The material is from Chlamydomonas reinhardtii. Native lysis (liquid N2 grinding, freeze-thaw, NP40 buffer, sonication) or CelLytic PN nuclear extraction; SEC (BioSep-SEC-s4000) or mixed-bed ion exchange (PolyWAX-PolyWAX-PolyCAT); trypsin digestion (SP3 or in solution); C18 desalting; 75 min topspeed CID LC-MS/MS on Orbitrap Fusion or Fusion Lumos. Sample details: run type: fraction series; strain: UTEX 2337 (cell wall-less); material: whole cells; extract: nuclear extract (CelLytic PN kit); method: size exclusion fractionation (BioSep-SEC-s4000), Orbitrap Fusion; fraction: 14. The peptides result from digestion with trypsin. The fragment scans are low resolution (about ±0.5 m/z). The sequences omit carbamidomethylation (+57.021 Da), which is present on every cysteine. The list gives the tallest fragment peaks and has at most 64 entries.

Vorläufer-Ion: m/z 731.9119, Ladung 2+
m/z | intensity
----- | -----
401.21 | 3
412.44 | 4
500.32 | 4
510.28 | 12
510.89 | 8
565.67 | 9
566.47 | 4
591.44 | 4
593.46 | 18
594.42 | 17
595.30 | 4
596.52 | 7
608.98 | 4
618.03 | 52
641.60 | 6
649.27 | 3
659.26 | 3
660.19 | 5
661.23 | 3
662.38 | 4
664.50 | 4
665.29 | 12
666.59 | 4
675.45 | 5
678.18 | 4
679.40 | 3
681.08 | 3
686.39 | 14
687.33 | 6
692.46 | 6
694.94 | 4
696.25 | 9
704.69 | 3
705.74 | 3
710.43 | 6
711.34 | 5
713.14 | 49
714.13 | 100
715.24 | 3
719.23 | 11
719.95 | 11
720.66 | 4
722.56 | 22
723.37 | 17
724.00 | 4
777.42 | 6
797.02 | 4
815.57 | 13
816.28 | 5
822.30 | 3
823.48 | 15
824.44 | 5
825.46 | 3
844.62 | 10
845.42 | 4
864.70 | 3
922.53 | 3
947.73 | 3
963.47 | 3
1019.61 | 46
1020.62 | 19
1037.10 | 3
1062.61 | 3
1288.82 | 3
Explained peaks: 401.21 y3; 500.32 y4; 510.28 y8^2; 618.03 y10^2; 686.39 y5; 687.33 y5+i; 777.42 b7; 823.48 y6; 824.44 y6+i; 922.53 y7; 963.47 b8; 1019.61 y8; 1020.62 y8+i; 1062.61 b9; 1288.82 b11
Matches: {"LDSQPVHWVLLR": 0.99}
PTMs: none | Molecular formula: C68H107N19O17 | Error: +0.0 ppm | Explained intensity: 30% | Bond coverage: 8 of 11 | Protein: SRCR domain-containing protein (CHLRE_06g306900v5, A0A2K3DRE6) | Location: 406-417